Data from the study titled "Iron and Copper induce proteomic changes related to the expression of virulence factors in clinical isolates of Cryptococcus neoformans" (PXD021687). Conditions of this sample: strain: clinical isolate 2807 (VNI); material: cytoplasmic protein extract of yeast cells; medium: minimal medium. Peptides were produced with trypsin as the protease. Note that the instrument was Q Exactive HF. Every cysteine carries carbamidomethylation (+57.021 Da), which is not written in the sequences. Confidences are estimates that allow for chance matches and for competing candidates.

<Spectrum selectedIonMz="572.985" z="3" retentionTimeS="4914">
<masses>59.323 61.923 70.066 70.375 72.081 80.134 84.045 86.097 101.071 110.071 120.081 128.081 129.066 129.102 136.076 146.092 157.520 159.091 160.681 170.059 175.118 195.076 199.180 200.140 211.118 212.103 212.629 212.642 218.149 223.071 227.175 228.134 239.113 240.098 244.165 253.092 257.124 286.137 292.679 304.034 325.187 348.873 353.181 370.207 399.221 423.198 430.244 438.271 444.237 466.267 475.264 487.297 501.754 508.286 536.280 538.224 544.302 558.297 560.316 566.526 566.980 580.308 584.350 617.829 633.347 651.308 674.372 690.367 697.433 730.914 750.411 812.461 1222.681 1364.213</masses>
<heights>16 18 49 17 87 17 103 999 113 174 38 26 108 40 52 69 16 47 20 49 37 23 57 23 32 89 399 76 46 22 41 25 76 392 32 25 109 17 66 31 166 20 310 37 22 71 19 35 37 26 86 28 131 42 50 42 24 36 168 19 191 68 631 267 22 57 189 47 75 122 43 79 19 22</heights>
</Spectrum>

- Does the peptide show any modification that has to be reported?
  Nope.

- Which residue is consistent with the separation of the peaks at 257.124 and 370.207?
  The difference is 113.083, which corresponds to leucine or isoleucine (L/I), residue mass 113.084.

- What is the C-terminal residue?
  The residue is arginine (R).

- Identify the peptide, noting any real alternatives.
  #1 QQIIDGLHDIPAQIR (99%)

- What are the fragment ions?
  175.118 -> y1; 487.297 -> y4; 584.350 -> y5; 292.679 -> y5 2+; 697.433 -> y6; 812.461 -> y7; 475.264 -> y8 2+; 560.316 -> y10 2+; 617.829 -> y11 2+; 674.372 -> y12 2+; 730.914 -> y13 2+; 257.124 -> b2; 370.207 -> b3; 239.113 -> b2-H2O; 240.098 -> b2-NH3; 353.181 -> b3-NH3; 466.267 -> b4-NH3; 580.308 -> b5-H2O; 750.411 -> b7-H2O; 444.237 -> b8-H2O 2+; 501.754 -> b9-H2O 2+; 558.297 -> b10-H2O 2+; 101.071 -> a1; 566.980 -> parent-H2O 3+; 199.180 -> internal II-CO; 227.175 -> internal II; 253.092 -> internal HD; 286.137 -> internal IDG; 399.221 -> internal IIDG; 423.198 -> internal DGLH; 70.066 -> immonium P; 84.045 -> immonium Q-NH3; 86.097 -> immonium L/I; 110.071 -> immonium H

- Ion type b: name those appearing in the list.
  b2 and b3.

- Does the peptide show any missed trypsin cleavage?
  No.

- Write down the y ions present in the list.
  y1, y4, y5, y6, y7, y8, y10, y11, y12 and y13.